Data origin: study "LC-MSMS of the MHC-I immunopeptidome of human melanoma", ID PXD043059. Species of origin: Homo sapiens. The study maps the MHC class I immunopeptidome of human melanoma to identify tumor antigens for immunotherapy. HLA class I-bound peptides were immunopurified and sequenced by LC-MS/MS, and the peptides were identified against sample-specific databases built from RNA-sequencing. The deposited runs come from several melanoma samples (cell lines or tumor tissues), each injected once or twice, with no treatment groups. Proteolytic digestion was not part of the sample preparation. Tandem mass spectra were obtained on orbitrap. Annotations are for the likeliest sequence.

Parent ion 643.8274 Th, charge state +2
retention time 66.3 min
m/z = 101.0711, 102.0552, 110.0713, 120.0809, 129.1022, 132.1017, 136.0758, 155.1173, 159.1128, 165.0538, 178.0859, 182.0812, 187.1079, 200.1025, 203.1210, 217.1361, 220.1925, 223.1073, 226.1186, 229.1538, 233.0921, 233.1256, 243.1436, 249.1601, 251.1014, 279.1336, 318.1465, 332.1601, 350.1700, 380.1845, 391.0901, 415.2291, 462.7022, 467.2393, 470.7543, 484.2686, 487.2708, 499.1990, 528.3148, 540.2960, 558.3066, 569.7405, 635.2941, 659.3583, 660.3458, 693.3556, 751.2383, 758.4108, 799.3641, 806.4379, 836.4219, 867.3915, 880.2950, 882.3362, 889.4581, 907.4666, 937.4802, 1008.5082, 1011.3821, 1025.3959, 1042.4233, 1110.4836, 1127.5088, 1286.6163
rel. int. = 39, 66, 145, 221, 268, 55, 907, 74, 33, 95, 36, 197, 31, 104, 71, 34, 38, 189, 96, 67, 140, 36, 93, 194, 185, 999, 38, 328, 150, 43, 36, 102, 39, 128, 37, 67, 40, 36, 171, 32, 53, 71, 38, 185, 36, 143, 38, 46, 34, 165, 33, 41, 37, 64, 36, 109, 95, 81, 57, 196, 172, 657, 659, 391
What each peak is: 182.0812 = y1 +Y | 279.1336 = y2 +P | 380.1845 = y3 +T | 693.3556 = y6 +NKA | 806.4379 = y7 +I | 937.4802 = y8 +M | 251.1014 = b2 +YS | 350.1700 = b3 +V | 836.4219 = b7 | 907.4666 = b8 +A | 1008.5082 = b9 +T | 233.0921 = b2-H2O | 332.1601 = b3-H2O | 889.4581 = b8-H2O | 223.1073 = a2 | 159.1128 = internal SV-CO | 187.1079 = internal SV | 243.1436 = internal NK | 318.1465 = internal SVM | 415.2291 = internal NKAT | 487.2708 = internal MINK | 136.0758 = imm. Y
Interpretation: YSVMINKATPY
Confidence in the match: confident, 99%
Next best: none found
Share of listed intensity explained: 45%
Bond coverage: 8 of 10
Protein: NADH dehydrogenase [ubiquinone] 1 alpha subcomplex subunit 3 (NDUFA3, O95167)
Residues: 41-51
Residues whose order the peaks leave open: Y1-S2, N6-K7